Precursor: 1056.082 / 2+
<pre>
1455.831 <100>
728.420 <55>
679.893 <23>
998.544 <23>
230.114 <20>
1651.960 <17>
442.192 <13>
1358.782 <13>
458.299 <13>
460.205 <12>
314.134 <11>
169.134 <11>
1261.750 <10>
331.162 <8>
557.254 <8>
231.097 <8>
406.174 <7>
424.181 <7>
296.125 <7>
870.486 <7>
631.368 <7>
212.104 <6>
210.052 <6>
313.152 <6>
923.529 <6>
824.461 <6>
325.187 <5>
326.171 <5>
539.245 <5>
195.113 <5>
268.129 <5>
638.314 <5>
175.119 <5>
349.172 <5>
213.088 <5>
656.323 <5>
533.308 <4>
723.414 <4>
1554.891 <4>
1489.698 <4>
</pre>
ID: ETTQPVPPPAAVVTHQPITK
ID confidence: almost certain, 99%
Chemical formula: C95H155N25O29
Protein: SH3 domain-containing protein (eps-8, A0A4V6M3U0)
Protein positions: 569-588
Observed mass: 2110.149 Da
Fragment assignments: 195.113 int(PP); 212.104 int(TQ-H2O); 213.088 b2-H2O; 230.114 int(TQ); 231.097 b2; 313.152 int(TTQ-H2O); 314.134 b3-H2O; 325.187 int(QPV); 331.162 int(TTQ); 442.192 b4-H2O; 458.299 y4; 460.205 b4; 533.308 int(PPPAAV); 539.245 b5-H2O; 557.254 b5; 631.368 y12 2+; 638.314 b6-H2O; 656.323 b6; 679.893 y13 2+; 723.414 y6; 728.420 y14 2+; 824.461 y7; 923.529 y8; 1358.782 y13; 1455.831 y14; 1554.891 y15; 1651.960 y16

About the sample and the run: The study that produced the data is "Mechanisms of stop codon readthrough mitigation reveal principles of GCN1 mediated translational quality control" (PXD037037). The study covers Caenorhabditis elegans and Homo sapiens. The proteins underwent trypsin digestion. Acquisition details: instrument Q Exactive HF, fragmentation HCD.